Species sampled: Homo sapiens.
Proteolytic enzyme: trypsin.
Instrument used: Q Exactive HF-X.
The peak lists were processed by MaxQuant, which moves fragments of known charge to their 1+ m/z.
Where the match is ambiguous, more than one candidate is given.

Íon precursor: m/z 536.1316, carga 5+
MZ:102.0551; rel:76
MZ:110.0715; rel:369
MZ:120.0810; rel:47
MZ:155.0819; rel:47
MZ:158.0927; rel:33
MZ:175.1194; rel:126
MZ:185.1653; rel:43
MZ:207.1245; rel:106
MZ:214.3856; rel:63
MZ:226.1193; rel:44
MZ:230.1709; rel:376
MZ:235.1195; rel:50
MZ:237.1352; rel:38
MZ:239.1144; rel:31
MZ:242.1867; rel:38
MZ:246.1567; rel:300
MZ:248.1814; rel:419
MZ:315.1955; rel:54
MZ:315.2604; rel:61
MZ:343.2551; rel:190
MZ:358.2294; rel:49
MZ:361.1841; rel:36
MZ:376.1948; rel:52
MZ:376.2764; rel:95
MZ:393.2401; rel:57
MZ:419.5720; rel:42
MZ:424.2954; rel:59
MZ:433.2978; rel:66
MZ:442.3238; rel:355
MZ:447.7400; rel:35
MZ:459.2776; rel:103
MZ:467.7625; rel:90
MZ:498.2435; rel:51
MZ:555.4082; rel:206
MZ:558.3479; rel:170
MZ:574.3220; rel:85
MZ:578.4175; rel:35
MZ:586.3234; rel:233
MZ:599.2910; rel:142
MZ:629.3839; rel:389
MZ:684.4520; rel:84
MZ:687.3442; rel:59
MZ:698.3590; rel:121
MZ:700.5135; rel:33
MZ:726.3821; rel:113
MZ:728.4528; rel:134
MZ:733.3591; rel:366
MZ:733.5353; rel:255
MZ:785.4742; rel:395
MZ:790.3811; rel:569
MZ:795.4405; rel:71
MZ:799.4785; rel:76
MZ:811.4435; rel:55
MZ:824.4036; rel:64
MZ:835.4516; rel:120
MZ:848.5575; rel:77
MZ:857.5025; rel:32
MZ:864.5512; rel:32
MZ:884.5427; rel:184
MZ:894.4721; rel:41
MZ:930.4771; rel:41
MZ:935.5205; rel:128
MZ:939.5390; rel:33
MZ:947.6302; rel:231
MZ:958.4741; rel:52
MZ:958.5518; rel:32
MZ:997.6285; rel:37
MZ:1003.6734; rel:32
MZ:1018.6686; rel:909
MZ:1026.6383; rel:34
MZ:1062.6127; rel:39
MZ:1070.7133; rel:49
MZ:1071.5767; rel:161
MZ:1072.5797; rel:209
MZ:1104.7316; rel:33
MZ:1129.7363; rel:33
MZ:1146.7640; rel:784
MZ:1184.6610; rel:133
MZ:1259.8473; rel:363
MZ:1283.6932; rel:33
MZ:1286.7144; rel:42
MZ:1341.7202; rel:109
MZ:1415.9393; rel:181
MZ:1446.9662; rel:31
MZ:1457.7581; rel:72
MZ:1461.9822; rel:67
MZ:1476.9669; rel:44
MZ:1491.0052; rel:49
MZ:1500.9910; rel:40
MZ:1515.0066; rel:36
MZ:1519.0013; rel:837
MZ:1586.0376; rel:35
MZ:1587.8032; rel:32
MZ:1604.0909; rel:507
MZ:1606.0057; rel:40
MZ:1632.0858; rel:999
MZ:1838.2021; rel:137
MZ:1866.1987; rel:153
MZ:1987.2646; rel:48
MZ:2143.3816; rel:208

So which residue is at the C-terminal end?
Arginine (R)

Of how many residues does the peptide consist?
Number of residues: 18.

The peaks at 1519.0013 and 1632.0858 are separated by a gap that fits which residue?
Measured gap 113.0845 versus residue mass 113.0841: a match to leucine or isoleucine (L/I).

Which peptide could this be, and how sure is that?
(+229.16)-K(+229.16)IFVGTK(+229.16)GIPHLVTHDAR (prob. 0.98)

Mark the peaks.
110.0715 H immonium | 120.0810 F immonium | 158.0927 y(1)-NH3+ | 175.1194 y(1)+ | 230.1709 cleaved tag | 246.1567 y(2)+ | 361.1841 y(3)+ | 424.2954 b(3)++ | 498.2435 y(4)+ | 599.2910 y(5)+ | 698.3590 y(6)+ | 700.5135 b(2)+ | 811.4435 y(7)+ | 1003.6734 b(5)+ | 1461.9822 b(7)+ | 1491.0052 a(8)+ | 1500.9910 b(8)-H2O+ | 1519.0013 b(8)+ | 1604.0909 a(9)+ | 1632.0858 b(9)+ | 1838.2021 a(11)+ | 1866.1987 b(11)+

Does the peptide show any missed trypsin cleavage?
Cleavage did not occur after K1 and K7; the total is 2.

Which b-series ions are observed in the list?
b2, b3, b5, b7, b8, b9 and b11.

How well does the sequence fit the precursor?
With a calculated m/z of 536.1314, the error comes to +0.3 ppm.

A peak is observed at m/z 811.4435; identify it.
The peak at m/z 811.4435 is y(7)+: the last 7 residues (LVTHDAR), charge 1+.